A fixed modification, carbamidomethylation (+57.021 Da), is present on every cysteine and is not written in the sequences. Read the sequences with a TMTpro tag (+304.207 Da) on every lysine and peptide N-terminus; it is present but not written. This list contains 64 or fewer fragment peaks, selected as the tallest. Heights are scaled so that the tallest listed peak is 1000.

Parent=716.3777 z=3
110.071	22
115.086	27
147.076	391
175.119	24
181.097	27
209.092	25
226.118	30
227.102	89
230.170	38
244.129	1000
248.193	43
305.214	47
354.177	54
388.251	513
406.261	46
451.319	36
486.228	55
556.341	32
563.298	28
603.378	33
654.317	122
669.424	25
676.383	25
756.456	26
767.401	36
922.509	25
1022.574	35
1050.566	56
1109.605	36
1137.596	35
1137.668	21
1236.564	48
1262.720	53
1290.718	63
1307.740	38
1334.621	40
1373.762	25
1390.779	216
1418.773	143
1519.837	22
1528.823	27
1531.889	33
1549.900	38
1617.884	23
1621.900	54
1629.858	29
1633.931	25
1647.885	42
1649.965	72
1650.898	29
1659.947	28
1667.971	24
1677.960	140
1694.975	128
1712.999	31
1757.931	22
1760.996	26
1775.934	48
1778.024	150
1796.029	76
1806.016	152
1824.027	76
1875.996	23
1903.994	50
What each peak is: 147.076 (y1), 244.129 (y2), 486.228 (b1), 654.317 (b3), 767.401 (b4), 1647.885 (b12), 1775.934 (b13), 1903.994 (b14), 226.118 (y2-H2O), 227.102 (y2-NH3), 354.177 (y3-H2O), 1050.566 (y9-H2O), 556.341 (b3-H3PO4), 669.424 (b4-H3PO4), 756.456 (b5-H3PO4), 1137.668 (b8-H3PO4), 1528.823 (b11-H2O), 1549.900 (b12-H3PO4), 1629.858 (b12-H2O), 1677.960 (b13-H3PO4), 1757.931 (b13-H2O), 1806.016 (b14-H3PO4), 1875.996 (a14), 305.214 (cleaved tag)
Top hit: T(ph)PALSPQRPLTTQQPQ (prob. 99%)
Mods: phosphorylation on T1; Calculated monoisotopic mass: 2146.1108 Da; Mass error: +0.2 ppm; Explained intensity: 51%; Protein: Synapsin-2 (Syn2, Q63537); Organism: Rattus norvegicus; Neutral mass: 2146.111 Da; Cleavage: one end was not made by the enzyme; Residues whose order the peaks leave open: P2-A3, S5-T12

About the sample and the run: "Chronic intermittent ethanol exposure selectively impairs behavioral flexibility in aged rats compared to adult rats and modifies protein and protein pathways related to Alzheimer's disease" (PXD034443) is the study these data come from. Species sampled: Rattus norvegicus. Experimental condition: material: hippocampus; time: young adult (8 weeks old at start); extract: phosphopeptide enrichment; tmt mix: ethanol gavage and water gavage rats; fraction: 3. Protease used: trypsin. The experiment used Q Exactive HF as its mass spectrometer.